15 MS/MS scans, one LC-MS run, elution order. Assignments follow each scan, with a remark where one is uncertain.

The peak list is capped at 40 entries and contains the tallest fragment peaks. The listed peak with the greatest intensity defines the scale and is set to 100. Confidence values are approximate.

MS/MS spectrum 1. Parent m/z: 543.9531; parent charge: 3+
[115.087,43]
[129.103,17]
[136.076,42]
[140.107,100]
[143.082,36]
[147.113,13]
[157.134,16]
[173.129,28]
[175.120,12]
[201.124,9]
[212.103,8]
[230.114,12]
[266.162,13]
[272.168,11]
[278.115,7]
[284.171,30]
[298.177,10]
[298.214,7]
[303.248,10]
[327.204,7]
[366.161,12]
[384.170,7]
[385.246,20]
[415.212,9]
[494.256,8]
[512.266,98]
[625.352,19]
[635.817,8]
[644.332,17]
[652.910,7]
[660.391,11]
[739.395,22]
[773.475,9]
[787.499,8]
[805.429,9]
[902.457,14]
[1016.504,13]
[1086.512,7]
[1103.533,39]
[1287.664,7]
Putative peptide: AASLK(prop)SNYNLPMHK
Confidence: good
Lower-ranked matches: n/a
Fragment assignments:
[115.087,43] "a2"
[129.103,17] "y1-H2O"
[136.076,42] "Imm-Y"
[140.107,100] "?"
[143.082,36] "b2"
[147.113,13] "y1"
[157.134,16] "?"
[173.129,28] "internal SL-CO"
[175.120,12] "?"
[201.124,9] "internal SL"
[212.103,8] "b3-H2O"
[230.114,12] "b3"
[266.162,13] "y2-H2O"
[272.168,11] "?"
[278.115,7] "internal NY"
[284.171,30] "y2"
[298.177,10] "?"
[298.214,7] "internal LK(prop)"
[303.248,10] "?"
[327.204,7] "?"
[366.161,12] "internal PMH"
[384.170,7] "?"
[385.246,20] "internal SLK(prop)"
[415.212,9] "y3"
[494.256,8] "y4-H2O"
[512.266,98] "y4"
[625.352,19] "y5"
[635.817,8] "y10-NH3^2"
[644.332,17] "y10^2"
[652.910,7] "?"
[660.391,11] "?"
[739.395,22] "y6"
[773.475,9] "?"
[787.499,8] "?"
[805.429,9] "?"
[902.457,14] "y7"
[1016.504,13] "y8"
[1086.512,7] "y9-NH3"
[1103.533,39] "y9"
[1287.664,7] "y10"

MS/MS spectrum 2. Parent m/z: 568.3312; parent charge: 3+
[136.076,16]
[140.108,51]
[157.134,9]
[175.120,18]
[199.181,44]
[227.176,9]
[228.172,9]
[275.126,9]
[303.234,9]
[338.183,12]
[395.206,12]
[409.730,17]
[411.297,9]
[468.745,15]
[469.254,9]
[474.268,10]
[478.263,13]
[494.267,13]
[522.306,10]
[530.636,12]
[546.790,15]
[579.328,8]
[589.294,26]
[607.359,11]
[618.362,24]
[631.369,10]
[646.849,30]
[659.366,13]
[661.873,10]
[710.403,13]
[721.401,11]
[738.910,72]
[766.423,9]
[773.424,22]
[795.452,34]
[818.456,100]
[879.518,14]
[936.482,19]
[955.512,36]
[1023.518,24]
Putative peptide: ILK(prop)SLHHPNIVGYR
Confidence: good
Lower-ranked matches: n/a
Fragment assignments:
[136.076,16] "Imm-Y"
[140.108,51] "?"
[157.134,9] "?"
[175.120,18] "y1"
[199.181,44] "a2"
[227.176,9] "b2"
[228.172,9] "?"
[275.126,9] "internal HH"
[303.234,9] "?"
[338.183,12] "y2"
[395.206,12] "y3"
[409.730,17] "y7^2"
[411.297,9] "b3"
[468.745,15] "?"
[469.254,9] "?"
[474.268,10] "?"
[478.263,13] "y8^2"
[494.267,13] "?"
[522.306,10] "internal K(prop)SLH"
[530.636,12] "y13^3"
[546.790,15] "y9^2"
[579.328,8] "?"
[589.294,26] "?"
[607.359,11] "y5"
[618.362,24] "?"
[631.369,10] "?"
[646.849,30] "y11^2"
[659.366,13] "?"
[661.873,10] "?"
[710.403,13] "?"
[721.401,11] "y6"
[738.910,72] "y12^2"
[766.423,9] "?"
[773.424,22] "?"
[795.452,34] "y13^2"
[818.456,100] "y7"
[879.518,14] "?"
[936.482,19] "?"
[955.512,36] "y8"
[1023.518,24] "?"

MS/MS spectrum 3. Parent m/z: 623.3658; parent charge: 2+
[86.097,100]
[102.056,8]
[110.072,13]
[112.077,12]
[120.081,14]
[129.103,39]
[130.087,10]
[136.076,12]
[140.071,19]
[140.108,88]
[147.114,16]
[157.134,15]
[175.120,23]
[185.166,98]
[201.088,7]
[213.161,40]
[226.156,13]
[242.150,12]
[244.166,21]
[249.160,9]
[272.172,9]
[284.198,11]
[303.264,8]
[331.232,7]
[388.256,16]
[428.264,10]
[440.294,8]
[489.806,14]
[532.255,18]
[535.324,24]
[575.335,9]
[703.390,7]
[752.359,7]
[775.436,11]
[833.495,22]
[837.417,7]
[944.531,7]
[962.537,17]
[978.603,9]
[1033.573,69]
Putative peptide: LVAENK(prop)FGK(prop)K
Confidence: good
Lower-ranked matches: n/a
Fragment assignments:
[86.097,100] "Imm-L/I"
[102.056,8] "Imm-E"
[110.072,13] "?"
[112.077,12] "?"
[120.081,14] "Imm-F"
[129.103,39] "y1-H2O"
[130.087,10] "y1-NH3"
[136.076,12] "?"
[140.071,19] "?"
[140.108,88] "?"
[147.114,16] "y1"
[157.134,15] "?"
[175.120,23] "?"
[185.166,98] "a2"
[201.088,7] "internal AE"
[213.161,40] "b2"
[226.156,13] "?"
[242.150,12] "internal GK(prop)"
[244.166,21] "?"
[249.160,9] "?"
[272.172,9] "?"
[284.198,11] "b3"
[303.264,8] "?"
[331.232,7] "y2"
[388.256,16] "y3"
[428.264,10] "?"
[440.294,8] "?"
[489.806,14] "?"
[532.255,18] "?"
[535.324,24] "y4"
[575.335,9] "?"
[703.390,7] "?"
[752.359,7] "?"
[775.436,11] "?"
[833.495,22] "y6"
[837.417,7] "?"
[944.531,7] "y7-H2O"
[962.537,17] "y7"
[978.603,9] "?"
[1033.573,69] "y8"

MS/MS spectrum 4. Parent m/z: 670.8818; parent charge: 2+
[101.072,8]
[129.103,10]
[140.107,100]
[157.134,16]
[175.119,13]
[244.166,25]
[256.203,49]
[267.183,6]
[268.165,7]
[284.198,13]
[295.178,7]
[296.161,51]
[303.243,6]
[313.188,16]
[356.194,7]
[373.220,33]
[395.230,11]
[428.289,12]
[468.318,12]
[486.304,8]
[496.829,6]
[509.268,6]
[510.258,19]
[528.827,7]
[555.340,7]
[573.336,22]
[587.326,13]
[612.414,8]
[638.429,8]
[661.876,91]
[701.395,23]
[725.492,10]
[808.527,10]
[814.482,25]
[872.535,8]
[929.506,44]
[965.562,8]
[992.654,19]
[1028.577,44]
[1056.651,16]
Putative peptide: QK(prop)VDLQSLPTR
Confidence: good
Lower-ranked matches: n/a
Fragment assignments:
[101.072,8] "a1"
[129.103,10] "?"
[140.107,100] "?"
[157.134,16] "?"
[175.119,13] "y1"
[244.166,25] "?"
[256.203,49] "internal K(prop)V-CO"
[267.183,6] "?"
[268.165,7] "?"
[284.198,13] "internal K(prop)V"
[295.178,7] "b2-H2O"
[296.161,51] "b2-NH3"
[303.243,6] "?"
[313.188,16] "b2"
[356.194,7] "y3-NH3"
[373.220,33] "y3"
[395.230,11] "b3-NH3"
[428.289,12] "?"
[468.318,12] "?"
[486.304,8] "y4"
[496.829,6] "?"
[509.268,6] "b4-H2O"
[510.258,19] "b4-NH3"
[528.827,7] "?"
[555.340,7] "?"
[573.336,22] "y5"
[587.326,13] "?"
[612.414,8] "?"
[638.429,8] "?"
[661.876,91] "parent-H2O^2"
[701.395,23] "y6"
[725.492,10] "?"
[808.527,10] "?"
[814.482,25] "y7"
[872.535,8] "?"
[929.506,44] "y8"
[965.562,8] "?"
[992.654,19] "?"
[1028.577,44] "y9"
[1056.651,16] "?"

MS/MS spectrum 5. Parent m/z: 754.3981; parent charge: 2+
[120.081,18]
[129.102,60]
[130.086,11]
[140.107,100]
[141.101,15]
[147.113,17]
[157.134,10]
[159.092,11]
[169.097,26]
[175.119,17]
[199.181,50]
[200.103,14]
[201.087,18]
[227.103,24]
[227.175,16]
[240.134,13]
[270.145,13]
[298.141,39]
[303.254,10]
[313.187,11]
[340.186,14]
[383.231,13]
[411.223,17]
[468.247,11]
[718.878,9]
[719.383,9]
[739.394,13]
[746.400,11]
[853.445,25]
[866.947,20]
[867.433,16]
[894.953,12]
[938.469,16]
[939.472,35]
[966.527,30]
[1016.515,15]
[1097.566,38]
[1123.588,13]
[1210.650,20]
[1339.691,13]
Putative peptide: APEIMLNSK(prop)GYTK
Confidence: good
Lower-ranked matches: n/a
Fragment assignments:
[120.081,18] "?"
[129.102,60] "y1-H2O"
[130.086,11] "y1-NH3"
[140.107,100] "?"
[141.101,15] "a2"
[147.113,17] "y1"
[157.134,10] "?"
[159.092,11] "?"
[169.097,26] "b2"
[175.119,17] "?"
[199.181,50] "?"
[200.103,14] "?"
[201.087,18] "?"
[227.103,24] "?"
[227.175,16] "?"
[240.134,13] "?"
[270.145,13] "a3"
[298.141,39] "b3"
[303.254,10] "?"
[313.187,11] "?"
[340.186,14] "internal PEI"
[383.231,13] "a4"
[411.223,17] "b4"
[468.247,11] "y4"
[718.878,9] "y12^2"
[719.383,9] "y12^2 iso1"
[739.394,13] "y6"
[746.400,11] "?"
[853.445,25] "y7"
[866.947,20] "?"
[867.433,16] "?"
[894.953,12] "?"
[938.469,16] "?"
[939.472,35] "?"
[966.527,30] "y8"
[1016.515,15] "?"
[1097.566,38] "b10"
[1123.588,13] "?"
[1210.650,20] "y10"
[1339.691,13] "y11"

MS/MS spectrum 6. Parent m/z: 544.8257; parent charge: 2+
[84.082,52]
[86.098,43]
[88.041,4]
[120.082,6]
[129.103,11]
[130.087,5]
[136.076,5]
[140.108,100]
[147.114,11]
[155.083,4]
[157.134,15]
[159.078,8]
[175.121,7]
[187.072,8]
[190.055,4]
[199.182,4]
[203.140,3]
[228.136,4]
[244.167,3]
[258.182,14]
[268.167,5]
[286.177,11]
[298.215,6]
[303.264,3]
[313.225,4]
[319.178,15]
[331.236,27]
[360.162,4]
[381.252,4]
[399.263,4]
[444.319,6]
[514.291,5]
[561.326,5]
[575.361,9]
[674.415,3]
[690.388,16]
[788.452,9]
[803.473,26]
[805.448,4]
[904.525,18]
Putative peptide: K(prop)TLDMIK(prop)K
Confidence: fair
Lower-ranked matches: (prop)-KTLDMIK(prop)K [speculative]
Fragment assignments, taking the likeliest candidate:
[84.082,52] "Imm-K-NH3"
[86.098,43] "Imm-L/I"
[88.041,4] "Imm-D"
[120.082,6] "?"
[129.103,11] "y1-H2O"
[130.087,5] "y1-NH3"
[136.076,5] "?"
[140.108,100] "?"
[147.114,11] "y1"
[155.083,4] "?"
[157.134,15] "a1"
[159.078,8] "?"
[175.121,7] "?"
[187.072,8] "?"
[190.055,4] "?"
[199.182,4] "?"
[203.140,3] "?"
[228.136,4] "?"
[244.167,3] "?"
[258.182,14] "a2"
[268.167,5] "b2-H2O"
[286.177,11] "b2"
[298.215,6] "internal IK(prop)"
[303.264,3] "?"
[313.225,4] "y2-H2O"
[319.178,15] "?"
[331.236,27] "y2"
[360.162,4] "internal LDM"
[381.252,4] "b3-H2O"
[399.263,4] "b3"
[444.319,6] "y3"
[514.291,5] "b4"
[561.326,5] "?"
[575.361,9] "y4"
[674.415,3] "?"
[690.388,16] "y5"
[788.452,9] "?"
[803.473,26] "y6"
[805.448,4] "?"
[904.525,18] "y7"

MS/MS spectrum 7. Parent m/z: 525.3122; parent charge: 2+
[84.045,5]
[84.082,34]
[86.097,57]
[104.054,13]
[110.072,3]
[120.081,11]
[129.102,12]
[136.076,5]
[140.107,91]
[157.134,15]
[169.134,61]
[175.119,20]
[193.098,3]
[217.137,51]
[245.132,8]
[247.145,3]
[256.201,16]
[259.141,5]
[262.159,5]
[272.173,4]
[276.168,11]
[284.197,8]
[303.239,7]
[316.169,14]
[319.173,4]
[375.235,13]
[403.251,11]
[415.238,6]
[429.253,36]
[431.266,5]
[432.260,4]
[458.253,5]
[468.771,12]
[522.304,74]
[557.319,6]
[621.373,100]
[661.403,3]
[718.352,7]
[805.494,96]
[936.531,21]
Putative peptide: LMK(prop)VFVTR
Confidence: good
Lower-ranked matches: n/a
Fragment assignments:
[84.045,5] "?"
[84.082,34] "?"
[86.097,57] "Imm-L/I"
[104.054,13] "Imm-M"
[110.072,3] "?"
[120.081,11] "Imm-F"
[129.102,12] "?"
[136.076,5] "?"
[140.107,91] "?"
[157.134,15] "?"
[169.134,61] "?"
[175.119,20] "y1"
[193.098,3] "?"
[217.137,51] "a2"
[245.132,8] "b2"
[247.145,3] "internal VF"
[256.201,16] "internal K(prop)V-CO"
[259.141,5] "y2-NH3"
[262.159,5] "?"
[272.173,4] "?"
[276.168,11] "y2"
[284.197,8] "internal K(prop)V"
[303.239,7] "?"
[316.169,14] "internal MK(prop)"
[319.173,4] "?"
[375.235,13] "y3"
[403.251,11] "y6^2"
[415.238,6] "internal MK(prop)V"
[429.253,36] "b3"
[431.266,5] "internal K(prop)VF"
[432.260,4] "?"
[458.253,5] "?"
[468.771,12] "y7^2"
[522.304,74] "y4"
[557.319,6] "?"
[621.373,100] "y5"
[661.403,3] "?"
[718.352,7] "?"
[805.494,96] "y6"
[936.531,21] "y7"

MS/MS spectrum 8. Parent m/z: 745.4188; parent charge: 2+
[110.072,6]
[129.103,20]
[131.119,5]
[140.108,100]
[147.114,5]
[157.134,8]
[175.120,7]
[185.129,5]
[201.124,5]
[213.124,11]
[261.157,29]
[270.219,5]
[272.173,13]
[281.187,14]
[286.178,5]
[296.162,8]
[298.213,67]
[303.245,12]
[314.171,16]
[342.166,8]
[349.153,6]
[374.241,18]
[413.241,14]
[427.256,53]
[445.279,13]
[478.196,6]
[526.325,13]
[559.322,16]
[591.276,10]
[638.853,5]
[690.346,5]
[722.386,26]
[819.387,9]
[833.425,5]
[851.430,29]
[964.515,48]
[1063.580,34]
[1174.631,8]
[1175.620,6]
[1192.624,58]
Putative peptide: LK(prop)EVLEYNAIGGK
Confidence: good
Lower-ranked matches: n/a
Fragment assignments:
[110.072,6] "?"
[129.103,20] "y1-H2O"
[131.119,5] "?"
[140.108,100] "?"
[147.114,5] "y1"
[157.134,8] "internal AI-CO"
[175.120,7] "?"
[185.129,5] "internal AI"
[201.124,5] "?"
[213.124,11] "?"
[261.157,29] "y3"
[270.219,5] "a2"
[272.173,13] "?"
[281.187,14] "b2-NH3"
[286.178,5] "internal K(prop)E-CO"
[296.162,8] "internal K(prop)E-H2O"
[298.213,67] "b2"
[303.245,12] "?"
[314.171,16] "internal K(prop)E"
[342.166,8] "?"
[349.153,6] "internal YNA"
[374.241,18] "y4"
[413.241,14] "internal K(prop)EV"
[427.256,53] "b3"
[445.279,13] "y5"
[478.196,6] "internal EYNA"
[526.325,13] "b4"
[559.322,16] "y6"
[591.276,10] "?"
[638.853,5] "?"
[690.346,5] "?"
[722.386,26] "y7"
[819.387,9] "?"
[833.425,5] "y8-H2O"
[851.430,29] "y8"
[964.515,48] "y9"
[1063.580,34] "y10"
[1174.631,8] "?"
[1175.620,6] "?"
[1192.624,58] "y11"

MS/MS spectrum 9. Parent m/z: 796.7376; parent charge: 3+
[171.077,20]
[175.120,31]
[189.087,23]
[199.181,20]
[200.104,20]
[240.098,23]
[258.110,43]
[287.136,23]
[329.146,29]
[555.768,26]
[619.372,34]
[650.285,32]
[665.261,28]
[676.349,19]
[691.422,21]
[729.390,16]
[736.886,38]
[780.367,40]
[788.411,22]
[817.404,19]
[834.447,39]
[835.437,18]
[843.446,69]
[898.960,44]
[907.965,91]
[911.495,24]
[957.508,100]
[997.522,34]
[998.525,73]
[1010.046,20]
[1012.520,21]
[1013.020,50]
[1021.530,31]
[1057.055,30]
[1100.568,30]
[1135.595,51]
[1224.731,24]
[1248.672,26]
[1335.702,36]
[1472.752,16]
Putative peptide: TSSAQVEGGVHSLHSYEK(prop)RLF
Confidence: good
Lower-ranked matches: n/a
Fragment assignments:
[171.077,20] "b2-H2O"
[175.120,31] "?"
[189.087,23] "b2"
[199.181,20] "?"
[200.104,20] "internal AQ"
[240.098,23] "?"
[258.110,43] "b3-H2O"
[287.136,23] "internal SAQ"
[329.146,29] "b4-H2O"
[555.768,26] "?"
[619.372,34] "?"
[650.285,32] "?"
[665.261,28] "?"
[676.349,19] "?"
[691.422,21] "?"
[729.390,16] "?"
[736.886,38] "y11^2"
[780.367,40] "?"
[788.411,22] "?"
[817.404,19] "?"
[834.447,39] "y14-H2O^2"
[835.437,18] "?"
[843.446,69] "y14^2"
[898.960,44] "y15-H2O^2"
[907.965,91] "y15^2"
[911.495,24] "y6"
[957.508,100] "y16^2"
[997.522,34] "?"
[998.525,73] "y7"
[1010.046,20] "?"
[1012.520,21] "y17-H2O^2"
[1013.020,50] "y17-NH3^2"
[1021.530,31] "y17^2"
[1057.055,30] "y18^2"
[1100.568,30] "y19^2"
[1135.595,51] "y8"
[1224.731,24] "?"
[1248.672,26] "y9"
[1335.702,36] "y10"
[1472.752,16] "y11"

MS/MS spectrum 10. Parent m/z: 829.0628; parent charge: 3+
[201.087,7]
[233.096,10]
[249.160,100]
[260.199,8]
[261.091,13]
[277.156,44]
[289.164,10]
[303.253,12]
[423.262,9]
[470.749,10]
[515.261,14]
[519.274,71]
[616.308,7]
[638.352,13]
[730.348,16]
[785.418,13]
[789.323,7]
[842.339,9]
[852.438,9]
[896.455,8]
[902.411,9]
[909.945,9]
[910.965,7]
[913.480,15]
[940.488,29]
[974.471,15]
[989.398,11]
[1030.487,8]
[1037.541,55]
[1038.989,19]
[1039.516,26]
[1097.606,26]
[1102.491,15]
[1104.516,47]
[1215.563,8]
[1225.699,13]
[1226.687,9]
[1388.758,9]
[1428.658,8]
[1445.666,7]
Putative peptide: YLMEEDEDAYKK(prop)QFSQYIK isolated at M+1
Confidence: good
Lower-ranked matches: n/a
Fragment assignments:
[201.087,7] "?"
[233.096,10] "internal ME-CO"
[249.160,100] "a2"
[260.199,8] "y2"
[261.091,13] "internal ME"
[277.156,44] "b2"
[289.164,10] "?"
[303.253,12] "?"
[423.262,9] "y3"
[470.749,10] "?"
[515.261,14] "?"
[519.274,71] "?"
[616.308,7] "?"
[638.352,13] "y5"
[730.348,16] "?"
[785.418,13] "y6"
[789.323,7] "?"
[842.339,9] "?"
[852.438,9] "y13^2"
[896.455,8] "y7-NH3"
[902.411,9] "?"
[909.945,9] "y14^2"
[910.965,7] "?"
[913.480,15] "y7"
[940.488,29] "?"
[974.471,15] "y15^2"
[989.398,11] "?"
[1030.487,8] "y16-NH3^2"
[1037.541,55] "?"
[1038.989,19] "y16^2"
[1039.516,26] "?"
[1097.606,26] "y8"
[1102.491,15] "?"
[1104.516,47] "y17^2"
[1215.563,8] "?"
[1225.699,13] "y9"
[1226.687,9] "?"
[1388.758,9] "y10"
[1428.658,8] "?"
[1445.666,7] "?"

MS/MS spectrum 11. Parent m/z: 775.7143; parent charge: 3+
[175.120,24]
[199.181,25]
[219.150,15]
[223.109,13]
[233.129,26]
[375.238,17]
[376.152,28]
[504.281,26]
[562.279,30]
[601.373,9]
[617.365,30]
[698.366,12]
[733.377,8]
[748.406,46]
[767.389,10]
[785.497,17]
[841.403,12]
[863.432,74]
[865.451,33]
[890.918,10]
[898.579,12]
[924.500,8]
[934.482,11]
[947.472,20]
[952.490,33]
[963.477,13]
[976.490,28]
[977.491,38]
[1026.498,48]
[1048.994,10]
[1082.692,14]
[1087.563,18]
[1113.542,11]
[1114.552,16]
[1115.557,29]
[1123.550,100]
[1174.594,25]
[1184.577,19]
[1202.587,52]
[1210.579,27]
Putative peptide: VFDRYK(prop)SYSPYDMLESIR
Confidence: good
Lower-ranked matches: n/a
Fragment assignments:
[175.120,24] "y1"
[199.181,25] "?"
[219.150,15] "a2"
[223.109,13] "?"
[233.129,26] "?"
[375.238,17] "y3"
[376.152,28] "internal PYD"
[504.281,26] "y4"
[562.279,30] "y9^2"
[601.373,9] "?"
[617.365,30] "y5"
[698.366,12] "?"
[733.377,8] "?"
[748.406,46] "y6"
[767.389,10] "?"
[785.497,17] "?"
[841.403,12] "?"
[863.432,74] "y7"
[865.451,33] "?"
[890.918,10] "?"
[898.579,12] "?"
[924.500,8] "a7"
[934.482,11] "b7-H2O"
[947.472,20] "?"
[952.490,33] "b7"
[963.477,13] "?"
[976.490,28] "?"
[977.491,38] "?"
[1026.498,48] "y8"
[1048.994,10] "?"
[1082.692,14] "?"
[1087.563,18] "a8"
[1113.542,11] "y17^2"
[1114.552,16] "?"
[1115.557,29] "b8"
[1123.550,100] "y9"
[1174.594,25] "a9"
[1184.577,19] "b9-H2O"
[1202.587,52] "b9"
[1210.579,27] "y10"

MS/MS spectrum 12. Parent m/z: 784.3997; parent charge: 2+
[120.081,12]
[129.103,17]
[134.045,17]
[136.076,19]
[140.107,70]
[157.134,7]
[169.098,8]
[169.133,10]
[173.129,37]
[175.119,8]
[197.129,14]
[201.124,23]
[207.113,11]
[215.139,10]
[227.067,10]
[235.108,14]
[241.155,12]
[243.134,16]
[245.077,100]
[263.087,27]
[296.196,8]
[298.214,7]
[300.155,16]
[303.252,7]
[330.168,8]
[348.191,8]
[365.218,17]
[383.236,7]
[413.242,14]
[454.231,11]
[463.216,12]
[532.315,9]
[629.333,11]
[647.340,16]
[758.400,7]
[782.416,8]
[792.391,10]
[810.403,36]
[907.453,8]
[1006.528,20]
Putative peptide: SFIK(prop)DYPVVSIED
Confidence: good
Lower-ranked matches: n/a
Fragment assignments:
[120.081,12] "Imm-F"
[129.103,17] "?"
[134.045,17] "y1"
[136.076,19] "Imm-Y"
[140.107,70] "?"
[157.134,7] "?"
[169.098,8] "?"
[169.133,10] "internal PV-CO"
[173.129,37] "internal SI-CO"
[175.119,8] "?"
[197.129,14] "internal PV"
[201.124,23] "internal SI"
[207.113,11] "a2"
[215.139,10] "internal IE-CO"
[227.067,10] "?"
[235.108,14] "b2"
[241.155,12] "?"
[243.134,16] "internal IE"
[245.077,100] "y2-H2O"
[263.087,27] "y2"
[296.196,8] "internal PVV"
[298.214,7] "internal IK(prop)"
[300.155,16] "internal K(prop)D"
[303.252,7] "?"
[330.168,8] "internal SIE"
[348.191,8] "b3"
[365.218,17] "?"
[383.236,7] "?"
[413.242,14] "internal IK(prop)D"
[454.231,11] "b7^2"
[463.216,12] "internal K(prop)DY"
[532.315,9] "b4"
[629.333,11] "b5-H2O"
[647.340,16] "b5"
[758.400,7] "y7"
[782.416,8] "?"
[792.391,10] "b6-H2O"
[810.403,36] "b6"
[907.453,8] "b7"
[1006.528,20] "b8"

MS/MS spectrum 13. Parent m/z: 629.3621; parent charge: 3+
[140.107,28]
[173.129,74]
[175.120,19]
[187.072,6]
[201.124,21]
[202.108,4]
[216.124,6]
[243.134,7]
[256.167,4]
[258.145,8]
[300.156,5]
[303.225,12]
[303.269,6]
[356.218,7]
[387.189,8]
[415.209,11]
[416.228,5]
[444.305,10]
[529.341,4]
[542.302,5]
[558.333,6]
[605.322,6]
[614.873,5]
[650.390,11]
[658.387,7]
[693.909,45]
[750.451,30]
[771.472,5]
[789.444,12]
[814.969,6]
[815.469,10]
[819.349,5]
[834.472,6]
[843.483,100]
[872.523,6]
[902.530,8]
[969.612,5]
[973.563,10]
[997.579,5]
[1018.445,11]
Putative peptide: SLGEISALTSK(prop)LADLRR
Confidence: good
Lower-ranked matches: n/a
Fragment assignments:
[140.107,28] "?"
[173.129,74] "a2"
[175.120,19] "y1"
[187.072,6] "internal GE"
[201.124,21] "b2"
[202.108,4] "?"
[216.124,6] "?"
[243.134,7] "internal EI"
[256.167,4] "?"
[258.145,8] "b3"
[300.156,5] "internal LGE"
[303.225,12] "?"
[303.269,6] "?"
[356.218,7] "?"
[387.189,8] "b4"
[415.209,11] "?"
[416.228,5] "?"
[444.305,10] "y3"
[529.341,4] "?"
[542.302,5] "y4-NH3"
[558.333,6] "y9^2"
[605.322,6] "?"
[614.873,5] "y10^2"
[650.390,11] "y11^2"
[658.387,7] "?"
[693.909,45] "y12^2"
[750.451,30] "y13^2"
[771.472,5] "?"
[789.444,12] "?"
[814.969,6] "y14^2"
[815.469,10] "y14^2 iso1"
[819.349,5] "?"
[834.472,6] "y15-H2O^2"
[843.483,100] "y15^2"
[872.523,6] "?"
[902.530,8] "?"
[969.612,5] "?"
[973.563,10] "?"
[997.579,5] "y8-NH3"
[1018.445,11] "?"

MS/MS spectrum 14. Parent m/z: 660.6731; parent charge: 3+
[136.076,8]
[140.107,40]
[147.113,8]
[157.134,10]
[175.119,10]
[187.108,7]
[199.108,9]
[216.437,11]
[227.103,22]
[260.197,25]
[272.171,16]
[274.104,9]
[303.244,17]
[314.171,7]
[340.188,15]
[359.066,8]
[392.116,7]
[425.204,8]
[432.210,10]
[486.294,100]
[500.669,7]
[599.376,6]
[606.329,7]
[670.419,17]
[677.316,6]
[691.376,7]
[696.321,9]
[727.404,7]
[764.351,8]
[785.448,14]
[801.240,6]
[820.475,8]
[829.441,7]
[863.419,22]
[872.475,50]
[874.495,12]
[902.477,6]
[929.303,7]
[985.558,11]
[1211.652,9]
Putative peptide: VSSFEEK(prop)MISDAIPELK isolated at M+1
Confidence: good
Lower-ranked matches: n/a
Fragment assignments:
[136.076,8] "?"
[140.107,40] "?"
[147.113,8] "y1"
[157.134,10] "?"
[175.119,10] "?"
[187.108,7] "b2"
[199.108,9] "internal PE-CO"
[216.437,11] "?"
[227.103,22] "internal PE"
[260.197,25] "y2"
[272.171,16] "?"
[274.104,9] "internal SDA"
[303.244,17] "?"
[314.171,7] "internal EK(prop)"
[340.188,15] "internal IPE"
[359.066,8] "?"
[392.116,7] "?"
[425.204,8] "?"
[432.210,10] "b7^2"
[486.294,100] "y4"
[500.669,7] "?"
[599.376,6] "y5"
[606.329,7] "?"
[670.419,17] "y6"
[677.316,6] "?"
[691.376,7] "?"
[696.321,9] "?"
[727.404,7] "?"
[764.351,8] "?"
[785.448,14] "y7"
[801.240,6] "?"
[820.475,8] "?"
[829.441,7] "?"
[863.419,22] "b7"
[872.475,50] "y8"
[874.495,12] "?"
[902.477,6] "?"
[929.303,7] "?"
[985.558,11] "y9"
[1211.652,9] "?"

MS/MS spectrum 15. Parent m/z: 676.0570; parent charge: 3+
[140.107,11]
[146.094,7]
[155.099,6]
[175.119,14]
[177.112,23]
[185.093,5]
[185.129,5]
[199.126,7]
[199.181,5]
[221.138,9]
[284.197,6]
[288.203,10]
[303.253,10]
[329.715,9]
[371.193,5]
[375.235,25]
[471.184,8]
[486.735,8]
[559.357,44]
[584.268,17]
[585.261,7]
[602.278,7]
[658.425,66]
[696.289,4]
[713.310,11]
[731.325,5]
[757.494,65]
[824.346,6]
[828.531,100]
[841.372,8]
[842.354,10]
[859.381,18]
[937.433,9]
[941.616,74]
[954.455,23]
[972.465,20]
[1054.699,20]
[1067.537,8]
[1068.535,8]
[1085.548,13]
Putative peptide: ETSGNLEQLLLAVVK(prop)SIR
Confidence: good
Lower-ranked matches: n/a
Fragment assignments:
[140.107,11] "?"
[146.094,7] "?"
[155.099,6] "?"
[175.119,14] "y1"
[177.112,23] "?"
[185.093,5] "?"
[185.129,5] "internal LA"
[199.126,7] "?"
[199.181,5] "?"
[221.138,9] "?"
[284.197,6] "internal VK(prop)"
[288.203,10] "y2"
[303.253,10] "?"
[329.715,9] "y5^2"
[371.193,5] "internal LEQ"
[375.235,25] "y3"
[471.184,8] "b5-H2O"
[486.735,8] "?"
[559.357,44] "y4"
[584.268,17] "b6-H2O"
[585.261,7] "?"
[602.278,7] "b6"
[658.425,66] "y5"
[696.289,4] "?"
[713.310,11] "b7-H2O"
[731.325,5] "b7"
[757.494,65] "y6"
[824.346,6] "?"
[828.531,100] "y7"
[841.372,8] "b8-H2O"
[842.354,10] "b8-NH3"
[859.381,18] "b8"
[937.433,9] "?"
[941.616,74] "y8"
[954.455,23] "b9-H2O"
[972.465,20] "b9"
[1054.699,20] "y9"
[1067.537,8] "b10-H2O"
[1068.535,8] "b10-H2O iso1"
[1085.548,13] "b10"

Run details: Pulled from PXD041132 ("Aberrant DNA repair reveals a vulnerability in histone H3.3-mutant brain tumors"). Taxon: Homo sapiens. Sample conditions: strain: U2OS; material: cells (histone gel bands from total extract). Digestion protease: trypsin. Mass spectrometer Q Exactive HF, fragmentation HCD.